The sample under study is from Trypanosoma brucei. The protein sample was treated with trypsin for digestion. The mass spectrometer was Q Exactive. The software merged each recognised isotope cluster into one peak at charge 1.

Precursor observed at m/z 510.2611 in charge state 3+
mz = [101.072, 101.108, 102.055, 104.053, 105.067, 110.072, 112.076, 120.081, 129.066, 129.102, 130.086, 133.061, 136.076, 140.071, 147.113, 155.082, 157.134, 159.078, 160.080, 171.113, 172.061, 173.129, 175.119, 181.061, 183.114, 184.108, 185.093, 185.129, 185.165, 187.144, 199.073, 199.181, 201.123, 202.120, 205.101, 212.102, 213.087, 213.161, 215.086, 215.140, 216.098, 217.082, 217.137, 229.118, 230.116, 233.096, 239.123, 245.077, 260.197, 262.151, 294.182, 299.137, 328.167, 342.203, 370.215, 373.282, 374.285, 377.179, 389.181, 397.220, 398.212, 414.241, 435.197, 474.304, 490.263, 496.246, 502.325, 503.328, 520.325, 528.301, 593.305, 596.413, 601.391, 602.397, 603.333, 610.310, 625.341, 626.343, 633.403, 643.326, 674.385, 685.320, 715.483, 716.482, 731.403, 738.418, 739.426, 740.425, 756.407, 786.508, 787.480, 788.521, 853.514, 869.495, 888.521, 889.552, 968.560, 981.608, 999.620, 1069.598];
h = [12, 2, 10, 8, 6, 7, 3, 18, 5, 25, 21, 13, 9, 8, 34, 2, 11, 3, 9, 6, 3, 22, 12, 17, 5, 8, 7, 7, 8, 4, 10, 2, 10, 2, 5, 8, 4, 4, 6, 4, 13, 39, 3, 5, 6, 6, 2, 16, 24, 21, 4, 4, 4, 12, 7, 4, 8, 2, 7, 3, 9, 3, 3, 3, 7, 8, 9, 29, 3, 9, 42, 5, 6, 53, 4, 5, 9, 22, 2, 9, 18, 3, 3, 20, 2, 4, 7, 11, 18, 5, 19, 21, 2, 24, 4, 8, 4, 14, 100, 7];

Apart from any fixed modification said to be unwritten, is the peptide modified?
No, nothing to report.

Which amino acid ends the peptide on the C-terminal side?
Lysine (K).

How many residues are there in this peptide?
Its length is 13 residues.

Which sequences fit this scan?
- DESQTVLLDHMLK | confident

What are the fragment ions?
147.113: y1
260.197: y2
528.301: y4
643.326: y5
756.407: y6
869.495: y7
968.560: y8
245.077: b2
129.102: y1-H2O
130.086: y1-NH3
217.082: a2
342.203: int LLD
101.072: Q immonium
101.108: K immonium
102.055: E immonium
104.053: M immonium
110.072: H immonium

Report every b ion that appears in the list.
b2.

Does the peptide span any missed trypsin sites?
Missed cleavages: none.

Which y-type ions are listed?
y1, y2, y4, y5, y6, y7 and y8.